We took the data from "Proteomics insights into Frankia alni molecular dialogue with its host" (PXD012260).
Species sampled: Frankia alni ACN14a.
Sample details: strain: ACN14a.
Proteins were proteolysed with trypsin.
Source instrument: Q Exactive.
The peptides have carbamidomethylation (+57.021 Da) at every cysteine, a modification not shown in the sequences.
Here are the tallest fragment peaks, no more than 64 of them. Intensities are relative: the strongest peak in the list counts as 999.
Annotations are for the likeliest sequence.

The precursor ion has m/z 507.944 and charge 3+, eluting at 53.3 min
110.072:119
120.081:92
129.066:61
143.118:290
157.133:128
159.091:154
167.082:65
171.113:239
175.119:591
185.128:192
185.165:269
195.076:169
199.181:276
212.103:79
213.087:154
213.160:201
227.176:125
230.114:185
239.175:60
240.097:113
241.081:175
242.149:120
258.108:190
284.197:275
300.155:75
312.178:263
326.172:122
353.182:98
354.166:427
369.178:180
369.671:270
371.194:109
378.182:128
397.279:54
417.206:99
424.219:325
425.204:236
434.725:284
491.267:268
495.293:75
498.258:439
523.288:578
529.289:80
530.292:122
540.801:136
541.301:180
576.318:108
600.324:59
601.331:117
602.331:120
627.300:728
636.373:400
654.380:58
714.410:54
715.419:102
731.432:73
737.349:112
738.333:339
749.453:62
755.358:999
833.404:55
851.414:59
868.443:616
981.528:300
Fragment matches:
175.119,y1 +R
312.178,y2 +H
498.258,y3 +W
627.300,y4 +E
755.358,y5 +Q
378.182,y5++
868.443,y6 +L
434.725,y6++
981.528,y7 +L
491.267,y7++
540.801,y8++ +V
576.318,y9++ +A
258.108,b2 +QE
371.194,b3 +L
541.301,b5 +AV
654.380,b6 +L
737.349,y5-H2O
738.333,y5-NH3
369.178,y5-H2O++
369.671,y5-NH3++
851.414,y6-NH3
240.097,b2-H2O
241.081,b2-NH3
353.182,b3-H2O
354.166,b3-NH3
424.219,b4-H2O
425.204,b4-NH3
523.288,b5-H2O
636.373,b6-H2O
749.453,b7-H2O
230.114,a2
143.118,AV-CO internal
157.133,LA-CO internal
171.113,AV internal
185.128,LA internal
185.165,VL-CO internal
199.181,LL-CO internal
213.160,VL internal
227.176,LL internal
242.149,LQ internal
284.197,LAV internal
397.279,LAVL internal
110.072,Imm-H
159.091,Imm-W
Top candidate: QELAVLLQEWHR - 99%
Molecular formula: C69H108N20O19 | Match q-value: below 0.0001 | Protein match: Cytochrome P450 (FRAAL4113, Q0RIB5) | Protein's organism: Frankia alni | Precursor neutral mass: 1520.810 Da